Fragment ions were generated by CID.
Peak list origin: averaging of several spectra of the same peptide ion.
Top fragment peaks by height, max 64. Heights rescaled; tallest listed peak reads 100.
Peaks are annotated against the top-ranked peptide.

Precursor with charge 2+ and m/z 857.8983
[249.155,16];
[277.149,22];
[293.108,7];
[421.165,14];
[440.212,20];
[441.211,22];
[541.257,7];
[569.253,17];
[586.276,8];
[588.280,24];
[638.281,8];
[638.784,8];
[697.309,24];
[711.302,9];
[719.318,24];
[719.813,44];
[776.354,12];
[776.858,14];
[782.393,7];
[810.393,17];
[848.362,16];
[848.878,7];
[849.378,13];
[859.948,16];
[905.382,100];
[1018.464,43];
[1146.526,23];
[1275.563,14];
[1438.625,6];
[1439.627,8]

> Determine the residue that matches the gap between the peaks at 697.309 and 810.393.
The gap amounts to 113.084; the matching residue is leucine or isoleucine (L/I) at residue mass 113.084.

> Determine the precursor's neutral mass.
1713.782 Da, found by subtracting 1.00728 from the m/z and multiplying the difference by 2.

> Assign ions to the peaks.
249.155 [a2]; 277.149 [b2]; 293.108 [int. YE]; 421.165 [int. YEQ]; 440.212 [b3]; 441.211 [y3]; 541.257 [a4]; 569.253 [b4]; 588.280 [y4]; 638.281 [y10^2+]; 638.784 [y10^2+ iso1]; 697.309 [b5]; 711.302 [y11-NH3^2+]; 719.318 [y5]; 719.813 [y11^2+]; 776.354 [y12^2+]; 776.858 [y12^2+ iso1]; 782.393 [a6]; 810.393 [b6]; 848.362 [y6]; 848.878 [p-H2O^2+]; 849.378 [p-NH3^2+]; 905.382 [y7]; 1018.464 [y8]; 1146.526 [y9]; 1275.563 [y10]; 1438.625 [y11]; 1439.627 [y11 iso1]

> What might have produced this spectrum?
{"YLYEQLGEMFHER": "99%"}

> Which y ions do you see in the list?
y3, y4, y5, y6, y7, y8, y9, y10, y11 and y12.

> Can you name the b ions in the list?
b2, b3, b4, b5 and b6.

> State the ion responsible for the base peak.
m/z 905.382 is assigned as y7, that is, the last 7 residues (GEMFHER), charge 1+.

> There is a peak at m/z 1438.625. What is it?
The ion at m/z 1438.625 is y11, corresponding to the last 11 residues (YEQLGEMFHER), charge 1+.